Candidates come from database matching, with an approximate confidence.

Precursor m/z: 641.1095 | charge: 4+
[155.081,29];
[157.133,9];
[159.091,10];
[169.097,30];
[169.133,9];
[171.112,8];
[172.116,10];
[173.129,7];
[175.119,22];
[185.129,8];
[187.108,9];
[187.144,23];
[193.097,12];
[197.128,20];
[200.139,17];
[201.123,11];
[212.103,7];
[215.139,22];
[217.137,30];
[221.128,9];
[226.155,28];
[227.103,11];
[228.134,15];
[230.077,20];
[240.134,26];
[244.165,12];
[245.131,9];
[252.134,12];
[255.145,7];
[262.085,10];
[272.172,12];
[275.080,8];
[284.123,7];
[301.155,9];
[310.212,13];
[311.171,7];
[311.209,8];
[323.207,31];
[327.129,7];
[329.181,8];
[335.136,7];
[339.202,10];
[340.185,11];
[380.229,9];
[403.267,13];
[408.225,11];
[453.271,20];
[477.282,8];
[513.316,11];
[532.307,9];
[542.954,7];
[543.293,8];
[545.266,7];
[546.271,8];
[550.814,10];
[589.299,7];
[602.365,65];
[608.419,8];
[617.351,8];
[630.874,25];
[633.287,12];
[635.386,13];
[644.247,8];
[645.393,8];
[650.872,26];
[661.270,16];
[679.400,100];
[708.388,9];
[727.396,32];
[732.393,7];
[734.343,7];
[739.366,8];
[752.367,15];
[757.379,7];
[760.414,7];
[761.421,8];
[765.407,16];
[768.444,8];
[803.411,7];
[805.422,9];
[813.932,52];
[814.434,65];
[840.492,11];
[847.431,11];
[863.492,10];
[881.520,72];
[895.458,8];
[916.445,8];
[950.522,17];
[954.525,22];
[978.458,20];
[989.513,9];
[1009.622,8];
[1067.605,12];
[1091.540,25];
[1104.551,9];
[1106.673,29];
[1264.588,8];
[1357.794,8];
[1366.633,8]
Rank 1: MLDTKYPEIIPGPPKPSAILQPR (99%)
PTMs: none
Elemental formula: C118H193N29O32S
Calculated mass: 2560.4087 Da
Share of listed intensity explained: 37%
Backbone bonds with an ion: 14 of 22
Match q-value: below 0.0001
Protein: Trimethylamine-oxide aldolase (tdm, Q5LT52)
Precursor neutral mass: 2560.409 Da
Residues the ladder does not order: M1-L2, D3-K5, P7-E8, P16-I19, L20-Q21
What each peak is:
y1	175.12
a2	217.14
b2	245.13
int. PGP	252.13
y2-NH3	255.15
y2	272.17
int. PPK	323.21
int. LQP	339.20
int. PEI	340.19
int. GPPK	380.23
y13+++	453.27
int. PGPPK	477.28
y4	513.32
b9++	546.27
b5	589.30
y11++	602.37
y12++	630.87
y13++	679.40
b6	752.37
y8	881.52
b8	978.46
y9	1009.62
b9	1091.54
y10	1106.67
y13	1357.79
Probably mixed in: VTC[+57.0215]NWVPAPAAVNSDTFTC[+57.0215]DTQDIEGAKK, 5+, precursor 639.90. Ions: b2 201.12, y4 403.27, y5 532.31, y6 645.39, y10 1104.55, y11 1264.59

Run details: The study's record names Alteromonas macleodii and Ruegeria pomeroyi DSS-3. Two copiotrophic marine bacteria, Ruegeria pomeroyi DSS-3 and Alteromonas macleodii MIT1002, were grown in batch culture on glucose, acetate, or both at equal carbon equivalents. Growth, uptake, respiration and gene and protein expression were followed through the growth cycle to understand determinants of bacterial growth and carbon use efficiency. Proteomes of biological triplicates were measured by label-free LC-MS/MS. Conditions of this sample: strain: DSS-3; material: cells; medium: glucose + acetate. Digestion of the proteins employed trypsin. MS used: Orbitrap Fusion.